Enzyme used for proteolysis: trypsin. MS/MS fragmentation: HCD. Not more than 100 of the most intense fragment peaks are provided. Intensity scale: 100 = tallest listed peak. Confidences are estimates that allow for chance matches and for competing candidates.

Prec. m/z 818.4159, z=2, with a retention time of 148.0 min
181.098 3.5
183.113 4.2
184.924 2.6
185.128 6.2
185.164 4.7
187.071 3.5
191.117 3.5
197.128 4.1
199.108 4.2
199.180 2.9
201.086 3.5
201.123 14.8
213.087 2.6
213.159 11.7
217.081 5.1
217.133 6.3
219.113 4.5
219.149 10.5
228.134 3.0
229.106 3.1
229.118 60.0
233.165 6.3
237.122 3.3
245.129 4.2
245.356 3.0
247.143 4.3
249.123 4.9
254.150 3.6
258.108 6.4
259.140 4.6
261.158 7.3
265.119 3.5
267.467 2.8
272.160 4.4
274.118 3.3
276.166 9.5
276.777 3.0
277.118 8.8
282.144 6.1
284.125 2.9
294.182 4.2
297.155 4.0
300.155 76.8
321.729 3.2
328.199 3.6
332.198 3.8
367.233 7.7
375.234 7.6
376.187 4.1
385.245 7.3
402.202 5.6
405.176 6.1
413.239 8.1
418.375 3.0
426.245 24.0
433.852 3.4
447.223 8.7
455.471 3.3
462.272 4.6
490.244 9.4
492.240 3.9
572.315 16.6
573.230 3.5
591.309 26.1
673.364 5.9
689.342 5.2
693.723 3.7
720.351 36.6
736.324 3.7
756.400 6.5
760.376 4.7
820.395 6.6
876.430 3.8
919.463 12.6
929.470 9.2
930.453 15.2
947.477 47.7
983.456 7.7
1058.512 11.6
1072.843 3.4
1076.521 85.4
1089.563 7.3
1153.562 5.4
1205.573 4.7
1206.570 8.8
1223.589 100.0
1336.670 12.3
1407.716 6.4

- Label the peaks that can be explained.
  y2 276.166
y3 375.234
y5 591.309
y6 720.351
y8 947.477
y9 1076.521
y10 1223.589
y11 1336.670
y12 1407.716
b2 229.118
b3 300.155
b4 413.239
y2-NH3 259.140
y8-H2O 929.470
y8-NH3 930.453
y9-H2O 1058.512
y10-H2O 1205.573
y10-NH3 1206.570
b3-H2O 282.144
a2 201.123
a3 272.160
a4 385.245
AL internal 185.128
DA internal 187.071
ES internal 217.081
QV internal 228.134
LF-CO internal 233.165
FE-CO internal 249.123
EQ internal 258.108
LF internal 261.158
FE internal 277.118
ALF internal 332.198
FEQ internal 405.176
DALF internal 447.223

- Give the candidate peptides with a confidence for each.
  LDALFEQVESEVTR (0.99)
Probable second peptide in the scan: VFSEGSFPTEFAGIYM[Oxidation]TPAQTR (3+, m/z 818.05): b2 247.143, y5 572.315, y6 673.364, y7 820.395, y8 983.456, y10 1153.562